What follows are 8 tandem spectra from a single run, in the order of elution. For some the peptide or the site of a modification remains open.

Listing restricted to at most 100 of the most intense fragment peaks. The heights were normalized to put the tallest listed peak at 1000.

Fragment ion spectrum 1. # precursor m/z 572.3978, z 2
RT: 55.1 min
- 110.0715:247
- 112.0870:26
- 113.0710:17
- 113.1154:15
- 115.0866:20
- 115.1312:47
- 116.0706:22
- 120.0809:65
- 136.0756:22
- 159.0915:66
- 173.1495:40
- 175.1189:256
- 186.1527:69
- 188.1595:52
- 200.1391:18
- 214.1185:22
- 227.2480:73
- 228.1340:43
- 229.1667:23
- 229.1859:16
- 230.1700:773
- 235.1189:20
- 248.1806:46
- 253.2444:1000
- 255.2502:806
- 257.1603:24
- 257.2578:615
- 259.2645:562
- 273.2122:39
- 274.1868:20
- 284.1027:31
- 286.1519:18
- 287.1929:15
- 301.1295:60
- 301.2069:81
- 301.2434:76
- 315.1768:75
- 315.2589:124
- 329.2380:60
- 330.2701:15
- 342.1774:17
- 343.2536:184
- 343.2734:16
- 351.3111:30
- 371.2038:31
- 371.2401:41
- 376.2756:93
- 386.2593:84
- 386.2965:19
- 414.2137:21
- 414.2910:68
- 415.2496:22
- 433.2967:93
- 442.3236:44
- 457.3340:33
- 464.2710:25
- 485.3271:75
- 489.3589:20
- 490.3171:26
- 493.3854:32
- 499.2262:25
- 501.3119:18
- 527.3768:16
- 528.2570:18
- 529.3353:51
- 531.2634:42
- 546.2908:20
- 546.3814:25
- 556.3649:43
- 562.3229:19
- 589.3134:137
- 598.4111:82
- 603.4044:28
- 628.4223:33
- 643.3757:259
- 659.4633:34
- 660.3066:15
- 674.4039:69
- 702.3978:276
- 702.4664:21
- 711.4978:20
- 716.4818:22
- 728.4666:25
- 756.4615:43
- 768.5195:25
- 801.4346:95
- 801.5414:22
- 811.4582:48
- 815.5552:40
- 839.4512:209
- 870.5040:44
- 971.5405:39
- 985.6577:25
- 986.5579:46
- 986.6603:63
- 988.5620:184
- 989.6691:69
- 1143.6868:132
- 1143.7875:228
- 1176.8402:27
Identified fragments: 376.2756 [y1], 433.2967 [y2], 546.3814 [y3], 659.4633 [y4], 815.5552 [y6], 329.2380 [b1], 386.2593 [b2], 485.3271 [b3], 598.4111 [b4], 711.4978 [b5], 768.5195 [b6], 301.2434 [a1], 457.3340 [a3], 1143.7875 [precursor], 230.1700 [intact tag]
Interpretation: [+229.1629]-VGVLIGK[+229.1629] (speculative, 30%) / [+229.1629]-VGVIIGK[+229.1629] (speculative, 30%) / [+229.1629]-VGVLLGK[+229.1629] (speculative, 30%)
Mass alone cannot separate the I and L versions.

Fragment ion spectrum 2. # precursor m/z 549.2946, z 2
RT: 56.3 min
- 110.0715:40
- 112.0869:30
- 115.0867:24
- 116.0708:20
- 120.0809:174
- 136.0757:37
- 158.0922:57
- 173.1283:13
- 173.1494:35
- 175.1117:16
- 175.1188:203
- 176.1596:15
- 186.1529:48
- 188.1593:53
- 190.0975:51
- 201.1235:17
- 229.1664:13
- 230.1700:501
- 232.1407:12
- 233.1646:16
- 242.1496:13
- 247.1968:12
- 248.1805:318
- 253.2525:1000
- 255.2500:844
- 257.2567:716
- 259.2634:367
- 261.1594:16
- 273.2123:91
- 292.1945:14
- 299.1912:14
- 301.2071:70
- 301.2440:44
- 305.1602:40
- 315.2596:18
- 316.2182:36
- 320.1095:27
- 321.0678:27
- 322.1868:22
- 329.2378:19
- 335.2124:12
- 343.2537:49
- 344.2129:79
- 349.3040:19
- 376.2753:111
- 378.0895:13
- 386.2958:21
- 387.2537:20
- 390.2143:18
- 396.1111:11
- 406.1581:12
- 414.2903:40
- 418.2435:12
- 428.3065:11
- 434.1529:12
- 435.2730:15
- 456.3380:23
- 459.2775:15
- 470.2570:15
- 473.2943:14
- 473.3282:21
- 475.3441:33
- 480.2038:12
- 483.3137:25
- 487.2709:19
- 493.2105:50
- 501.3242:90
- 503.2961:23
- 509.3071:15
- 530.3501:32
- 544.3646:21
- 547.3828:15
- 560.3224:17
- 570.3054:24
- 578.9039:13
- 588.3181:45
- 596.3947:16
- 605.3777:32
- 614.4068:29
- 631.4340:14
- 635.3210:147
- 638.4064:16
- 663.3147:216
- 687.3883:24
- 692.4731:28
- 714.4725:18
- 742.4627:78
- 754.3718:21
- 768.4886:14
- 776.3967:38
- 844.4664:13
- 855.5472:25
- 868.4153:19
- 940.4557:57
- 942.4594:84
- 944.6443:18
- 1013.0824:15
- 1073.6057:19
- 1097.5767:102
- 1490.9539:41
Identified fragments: 175.1188 [y1], 322.1868 [y2], 435.2730 [y3], 605.3777 [y5], 754.3718 [y6], 344.2129 [b1], 493.2105 [b2], 663.3147 [b4], 776.3967 [b5], 158.0922 [y1-NH3], 305.1602 [y2-NH3], 418.2435 [y3-NH3], 316.2182 [a1], 635.3210 [a4], 1097.5767 [precursor], 112.0869 [imm R-NH3], 120.0809 [imm F], 230.1700 [intact tag]
Interpretation: [+229.1629]-NC[+45.9877]GIIFR (good, 90%)

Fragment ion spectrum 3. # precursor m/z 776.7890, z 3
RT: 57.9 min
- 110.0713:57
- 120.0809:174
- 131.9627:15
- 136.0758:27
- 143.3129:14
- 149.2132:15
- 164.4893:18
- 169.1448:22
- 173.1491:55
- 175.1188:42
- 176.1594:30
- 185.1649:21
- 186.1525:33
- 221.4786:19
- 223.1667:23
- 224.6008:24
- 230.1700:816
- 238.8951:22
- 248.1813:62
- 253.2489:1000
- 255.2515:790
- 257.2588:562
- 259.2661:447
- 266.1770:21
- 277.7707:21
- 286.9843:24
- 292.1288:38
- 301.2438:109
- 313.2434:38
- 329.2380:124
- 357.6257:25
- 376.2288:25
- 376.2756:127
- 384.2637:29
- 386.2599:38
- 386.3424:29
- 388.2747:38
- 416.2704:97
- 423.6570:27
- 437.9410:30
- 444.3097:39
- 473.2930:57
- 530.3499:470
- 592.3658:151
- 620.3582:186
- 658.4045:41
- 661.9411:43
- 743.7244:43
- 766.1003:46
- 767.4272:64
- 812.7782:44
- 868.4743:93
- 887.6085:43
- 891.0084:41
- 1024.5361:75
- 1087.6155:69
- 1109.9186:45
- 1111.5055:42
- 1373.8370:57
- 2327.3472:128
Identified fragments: 376.2756 [y1], 530.3499 [y3], 887.6085 [y4], 444.3097 [y4++], 1373.8370 [y9], 329.2380 [b1], 416.2704 [b2], 473.2930 [b3], 620.3582 [b4], 767.4272 [b5], 868.4743 [b6], 1024.5361 [b8-H2O], 891.0084 [b13-H2O++], 301.2438 [a1], 388.2747 [a2], 592.3658 [a4], 292.1288 [internal SGF], 658.4045 [internal VNSK[+229.1629]], 120.0809 [imm F], 230.1700 [intact tag]
Interpretation: [+229.1629]-VSGFFTSSVVNSK[+229.1629]PGK[+229.1629] (firm, 99%)

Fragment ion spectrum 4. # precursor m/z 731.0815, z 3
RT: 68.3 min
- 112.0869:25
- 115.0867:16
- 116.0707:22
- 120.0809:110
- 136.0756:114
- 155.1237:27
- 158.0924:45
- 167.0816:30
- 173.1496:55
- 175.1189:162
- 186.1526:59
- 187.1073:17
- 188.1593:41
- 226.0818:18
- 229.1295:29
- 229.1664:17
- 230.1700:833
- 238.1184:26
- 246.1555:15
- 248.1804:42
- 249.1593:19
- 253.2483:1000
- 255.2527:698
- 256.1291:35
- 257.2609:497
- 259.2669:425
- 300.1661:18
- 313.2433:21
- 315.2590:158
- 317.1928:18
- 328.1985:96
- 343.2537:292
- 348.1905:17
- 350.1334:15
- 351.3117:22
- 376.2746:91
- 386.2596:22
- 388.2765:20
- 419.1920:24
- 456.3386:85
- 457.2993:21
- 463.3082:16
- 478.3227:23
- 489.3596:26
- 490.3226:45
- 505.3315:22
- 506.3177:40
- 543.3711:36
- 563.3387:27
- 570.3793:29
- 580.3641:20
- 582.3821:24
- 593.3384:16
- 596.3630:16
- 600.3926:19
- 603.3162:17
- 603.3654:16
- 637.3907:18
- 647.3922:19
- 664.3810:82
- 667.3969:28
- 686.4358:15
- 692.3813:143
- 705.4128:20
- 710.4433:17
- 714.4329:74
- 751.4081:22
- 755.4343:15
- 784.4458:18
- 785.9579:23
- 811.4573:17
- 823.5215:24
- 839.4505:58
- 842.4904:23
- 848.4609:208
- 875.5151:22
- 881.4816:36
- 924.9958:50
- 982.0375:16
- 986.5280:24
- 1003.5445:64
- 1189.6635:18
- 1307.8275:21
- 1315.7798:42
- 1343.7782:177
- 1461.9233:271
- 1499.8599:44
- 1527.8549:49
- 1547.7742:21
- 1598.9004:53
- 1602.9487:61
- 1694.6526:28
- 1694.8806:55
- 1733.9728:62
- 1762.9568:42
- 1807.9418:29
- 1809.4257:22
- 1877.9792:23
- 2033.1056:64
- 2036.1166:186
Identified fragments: 175.1189 [y1], 246.1555 [y2], 317.1928 [y3], 593.3384 [y5], 664.3810 [y6], 751.4081 [y7], 848.4609 [y8], 603.3654 [y9++], 1499.8599 [y11], 924.9958 [y14++], 343.2537 [b1], 506.3177 [b2], 563.3387 [b3], 692.3813 [b4], 839.4505 [b5], 986.5280 [b6], 1343.7782 [b7], 1527.8549 [b9], 1598.9004 [b10], 881.4816 [b11++], 158.0924 [y1-NH3], 229.1295 [y2-NH3], 300.1661 [y3-NH3], 755.4343 [b9-H2O++], 315.2590 [a1], 478.3227 [a2], 811.4573 [a5], 1315.7798 [a7], 238.1184 [internal PSA-H2O], 256.1291 [internal PSA], 348.1905 [internal AYL], 350.1334 [internal YGE], 419.1920 [internal PSAY], 603.3162 [internal PSAYLA], 112.0869 [imm R-NH3], 120.0809 [imm F], 136.0756 [imm Y], 230.1700 [intact tag]
Interpretation: [+229.1629]-LYGEFFK[+229.1629]PSAYLAAR (firm, 99%)

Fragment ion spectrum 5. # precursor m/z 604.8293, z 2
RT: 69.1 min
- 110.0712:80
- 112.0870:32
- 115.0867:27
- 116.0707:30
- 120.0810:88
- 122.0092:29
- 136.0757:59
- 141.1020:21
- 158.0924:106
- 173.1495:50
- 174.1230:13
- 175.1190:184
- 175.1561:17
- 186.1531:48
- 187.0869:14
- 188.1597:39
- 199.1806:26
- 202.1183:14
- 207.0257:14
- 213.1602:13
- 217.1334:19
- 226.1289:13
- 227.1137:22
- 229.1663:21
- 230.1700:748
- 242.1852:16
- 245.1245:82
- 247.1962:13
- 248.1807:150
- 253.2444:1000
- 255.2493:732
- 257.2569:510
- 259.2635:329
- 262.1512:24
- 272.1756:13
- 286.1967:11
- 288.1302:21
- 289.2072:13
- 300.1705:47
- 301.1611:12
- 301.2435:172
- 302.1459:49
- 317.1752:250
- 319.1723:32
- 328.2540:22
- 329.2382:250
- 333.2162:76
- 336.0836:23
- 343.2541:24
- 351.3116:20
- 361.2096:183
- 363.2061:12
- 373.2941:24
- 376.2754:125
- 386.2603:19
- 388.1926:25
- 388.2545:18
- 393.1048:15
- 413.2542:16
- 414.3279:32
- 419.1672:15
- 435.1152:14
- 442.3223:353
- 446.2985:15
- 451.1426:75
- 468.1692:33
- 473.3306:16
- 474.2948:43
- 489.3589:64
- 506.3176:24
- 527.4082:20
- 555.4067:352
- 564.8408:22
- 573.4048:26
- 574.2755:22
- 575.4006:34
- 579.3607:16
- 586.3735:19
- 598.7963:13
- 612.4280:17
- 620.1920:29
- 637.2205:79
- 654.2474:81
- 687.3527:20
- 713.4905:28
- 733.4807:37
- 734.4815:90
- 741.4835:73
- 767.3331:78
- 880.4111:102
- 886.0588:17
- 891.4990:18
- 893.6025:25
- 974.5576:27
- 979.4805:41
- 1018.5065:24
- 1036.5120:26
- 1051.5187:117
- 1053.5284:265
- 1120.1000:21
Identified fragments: 175.1190 [y1], 262.1512 [y2], 319.1723 [y3], 468.1692 [y4], 654.2474 [y5], 767.3331 [y6], 880.4111 [y7], 329.2382 [b1], 442.3223 [b2], 555.4067 [b3], 741.4835 [b4], 158.0924 [y1-NH3], 245.1245 [y2-NH3], 301.1611 [y3-H2O], 302.1459 [y3-NH3], 451.1426 [y4-NH3], 637.2205 [y5-NH3], 301.2435 [a1], 414.3279 [a2], 527.4082 [a3], 713.4905 [a4], 393.1048 [internal WC[+45.9877]G], 413.2542 [internal LLW], 112.0870 [imm R-NH3], 230.1700 [intact tag]
Interpretation: [+229.1629]-VLLWC[+45.9877]GSR (good, 90%)

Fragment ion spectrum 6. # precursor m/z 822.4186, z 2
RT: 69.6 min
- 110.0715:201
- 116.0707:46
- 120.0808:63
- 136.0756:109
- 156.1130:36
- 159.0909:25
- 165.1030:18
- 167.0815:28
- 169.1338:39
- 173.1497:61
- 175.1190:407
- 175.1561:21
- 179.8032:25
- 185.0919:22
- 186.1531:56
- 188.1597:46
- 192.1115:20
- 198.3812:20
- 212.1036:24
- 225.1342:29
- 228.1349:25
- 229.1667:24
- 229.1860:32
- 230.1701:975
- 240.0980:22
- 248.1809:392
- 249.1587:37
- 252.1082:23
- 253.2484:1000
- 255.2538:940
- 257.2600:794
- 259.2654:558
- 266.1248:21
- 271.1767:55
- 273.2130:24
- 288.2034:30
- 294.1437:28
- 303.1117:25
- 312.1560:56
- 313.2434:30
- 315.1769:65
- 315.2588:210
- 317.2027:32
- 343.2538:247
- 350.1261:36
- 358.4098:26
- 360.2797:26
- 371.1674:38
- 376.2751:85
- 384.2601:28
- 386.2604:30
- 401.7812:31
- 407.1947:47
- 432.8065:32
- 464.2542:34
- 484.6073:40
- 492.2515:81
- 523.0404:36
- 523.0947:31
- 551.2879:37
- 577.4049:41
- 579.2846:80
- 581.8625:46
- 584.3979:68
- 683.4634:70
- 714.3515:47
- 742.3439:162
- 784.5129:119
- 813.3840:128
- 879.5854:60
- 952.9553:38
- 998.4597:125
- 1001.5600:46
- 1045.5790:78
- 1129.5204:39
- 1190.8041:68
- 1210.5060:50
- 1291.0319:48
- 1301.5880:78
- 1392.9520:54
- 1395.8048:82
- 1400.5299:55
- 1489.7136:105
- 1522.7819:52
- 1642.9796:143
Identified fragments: 175.1190 [y1], 288.2034 [y2], 1301.5880 [y11], 343.2538 [b1], 492.2515 [b2], 579.2846 [b3], 742.3439 [b4], 813.3840 [b5], 998.4597 [b7], 271.1767 [y2-NH3], 384.2601 [y3-NH3], 315.2588 [a1], 464.2542 [a2], 551.2879 [a3], 714.3515 [a4], 136.0756 [imm Y], 230.1701 [intact tag]
Interpretation: [+229.1629]-IC[+45.9877]SYAQGMNLLR (tentative, 45%) / [+229.1629]-IC[+45.9877]SYAQGMNLIR (tentative, 45%)
Mass alone cannot separate the I and L versions.

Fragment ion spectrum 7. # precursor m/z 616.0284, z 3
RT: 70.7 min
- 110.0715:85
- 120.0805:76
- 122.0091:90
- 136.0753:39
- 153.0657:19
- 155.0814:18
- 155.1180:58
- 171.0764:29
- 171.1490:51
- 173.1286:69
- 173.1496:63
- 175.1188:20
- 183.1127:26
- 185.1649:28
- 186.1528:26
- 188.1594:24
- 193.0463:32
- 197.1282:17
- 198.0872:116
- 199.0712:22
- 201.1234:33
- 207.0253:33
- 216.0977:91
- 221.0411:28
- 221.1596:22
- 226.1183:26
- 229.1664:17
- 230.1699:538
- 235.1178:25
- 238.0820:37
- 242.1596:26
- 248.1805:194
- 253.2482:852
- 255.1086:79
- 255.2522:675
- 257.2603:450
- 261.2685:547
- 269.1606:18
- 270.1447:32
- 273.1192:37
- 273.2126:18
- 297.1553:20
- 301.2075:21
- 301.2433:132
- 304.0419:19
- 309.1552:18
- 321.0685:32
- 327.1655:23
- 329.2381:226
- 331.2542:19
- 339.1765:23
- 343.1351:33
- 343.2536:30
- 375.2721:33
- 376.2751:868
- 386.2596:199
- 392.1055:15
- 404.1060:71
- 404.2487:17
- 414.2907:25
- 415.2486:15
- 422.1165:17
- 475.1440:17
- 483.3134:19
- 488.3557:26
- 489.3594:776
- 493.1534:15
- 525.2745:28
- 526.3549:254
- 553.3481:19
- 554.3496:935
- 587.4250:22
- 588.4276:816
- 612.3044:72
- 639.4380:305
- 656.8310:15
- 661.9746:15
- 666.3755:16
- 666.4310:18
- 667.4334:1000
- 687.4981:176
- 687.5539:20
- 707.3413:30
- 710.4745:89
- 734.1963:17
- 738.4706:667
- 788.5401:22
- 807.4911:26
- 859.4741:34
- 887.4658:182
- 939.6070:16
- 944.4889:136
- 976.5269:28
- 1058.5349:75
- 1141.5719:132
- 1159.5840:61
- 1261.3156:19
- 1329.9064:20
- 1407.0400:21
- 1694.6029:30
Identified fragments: 376.2751 [y1], 489.3594 [y2], 588.4276 [y3], 687.4981 [y4], 788.5401 [y5], 329.2381 [b1], 386.2596 [b2], 483.3134 [b3], 554.3496 [b4], 667.4334 [b5], 738.4706 [b6], 887.4658 [b7], 944.4889 [b8], 1058.5349 [b9], 1159.5840 [b10], 1141.5719 [b10-H2O], 301.2433 [a1], 526.3549 [a4], 639.4380 [a5], 710.4745 [a6], 859.4741 [a7], 155.0814 [internal GP], 173.1286 [internal TV-CO], 183.1127 [internal TV-H2O], 193.0463 [internal AC[+45.9877]-CO], 198.0872 [internal NT-H2O], 201.1234 [internal TV], 207.0253 [internal C[+45.9877]G], 216.0977 [internal NT], 221.0411 [internal AC[+45.9877]], 226.1183 [internal GPA], 255.1086 [internal GNT-H2O], 273.1192 [internal GNT], 321.0685 [internal C[+45.9877]GN], 392.1055 [internal AC[+45.9877]GN], 422.1165 [internal C[+45.9877]GNT], 230.1699 [intact tag]
Interpretation: [+229.1629]-VGPALAC[+45.9877]GNTVVLK[+229.1629] (good, 90%)

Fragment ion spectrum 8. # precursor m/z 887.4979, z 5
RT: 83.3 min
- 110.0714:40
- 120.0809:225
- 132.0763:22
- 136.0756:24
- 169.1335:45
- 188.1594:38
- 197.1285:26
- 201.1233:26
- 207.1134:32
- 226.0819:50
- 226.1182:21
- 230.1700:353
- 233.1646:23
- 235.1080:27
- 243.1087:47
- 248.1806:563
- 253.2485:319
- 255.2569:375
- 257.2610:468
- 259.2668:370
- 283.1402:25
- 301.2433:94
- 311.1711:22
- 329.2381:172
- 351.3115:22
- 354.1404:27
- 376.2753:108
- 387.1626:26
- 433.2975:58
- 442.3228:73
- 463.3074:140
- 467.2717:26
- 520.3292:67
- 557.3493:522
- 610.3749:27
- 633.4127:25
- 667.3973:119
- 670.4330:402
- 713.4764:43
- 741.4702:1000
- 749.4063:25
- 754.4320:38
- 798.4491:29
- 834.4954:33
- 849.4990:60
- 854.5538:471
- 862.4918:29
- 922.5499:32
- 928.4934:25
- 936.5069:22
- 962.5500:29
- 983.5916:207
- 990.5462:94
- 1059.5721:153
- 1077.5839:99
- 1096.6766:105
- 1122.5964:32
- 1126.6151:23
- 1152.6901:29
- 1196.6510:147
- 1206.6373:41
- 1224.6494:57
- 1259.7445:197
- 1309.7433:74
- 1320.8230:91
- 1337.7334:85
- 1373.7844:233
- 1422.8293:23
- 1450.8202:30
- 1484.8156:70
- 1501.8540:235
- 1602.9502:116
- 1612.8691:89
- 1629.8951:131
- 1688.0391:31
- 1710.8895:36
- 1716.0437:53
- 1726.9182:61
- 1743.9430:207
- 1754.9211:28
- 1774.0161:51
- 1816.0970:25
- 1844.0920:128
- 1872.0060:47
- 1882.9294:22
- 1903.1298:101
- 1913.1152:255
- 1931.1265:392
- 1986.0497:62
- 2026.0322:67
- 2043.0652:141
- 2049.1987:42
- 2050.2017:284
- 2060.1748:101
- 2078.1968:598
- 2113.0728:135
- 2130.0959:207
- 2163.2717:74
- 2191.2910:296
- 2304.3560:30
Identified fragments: 376.2753 [y1], 463.3074 [y2], 610.3749 [y3], 667.3973 [y4], 754.4320 [y5], 329.2381 [b1], 442.3228 [b2], 557.3493 [b3], 670.4330 [b4], 741.4702 [b5], 854.5538 [b6], 1320.8230 [b10], 1602.9502 [b13], 1716.0437 [b14], 1844.0920 [b15], 922.5499 [b15++], 1931.1265 [b16], 2078.1968 [b17], 2191.2910 [b18], 2304.3560 [b19], 1152.6901 [b19++], 849.4990 [y6-H2O], 1126.6151 [y8-H2O], 1913.1152 [b16-H2O], 2060.1748 [b17-H2O], 301.2433 [a1], 713.4764 [a5], 1688.0391 [a14], 1816.0970 [a15], 1903.1298 [a16], 2050.2017 [a17], 2163.2717 [a18], 169.1335 [internal PV-CO], 197.1285 [internal PV], 201.1233 [internal LS], 207.1134 [internal SF-CO], 235.1080 [internal SF], 243.1087 [internal NQ], 283.1402 [internal PGQ], 311.1711 [internal PVN], 467.2717 [internal PVNR], 120.0809 [imm F], 136.0756 [imm Y], 230.1700 [intact tag]
Interpretation: [+229.1629]-VLDLAIPVNRPGQLQSFLLSGNK[+229.1629]NQQNYLSGFSK[+229.1629] (good, 90%)

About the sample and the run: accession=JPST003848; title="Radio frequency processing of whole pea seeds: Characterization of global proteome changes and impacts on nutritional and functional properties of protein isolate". Taxonomy: Lathyrus oleraceus subsp. oleraceus. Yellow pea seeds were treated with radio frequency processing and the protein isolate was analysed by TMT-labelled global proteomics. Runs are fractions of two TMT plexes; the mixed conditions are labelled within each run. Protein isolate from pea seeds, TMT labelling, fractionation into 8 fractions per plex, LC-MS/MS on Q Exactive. Recorded for this sample: material: seed protein isolate. Protease used: trypsin. Acquired on Q Exactive.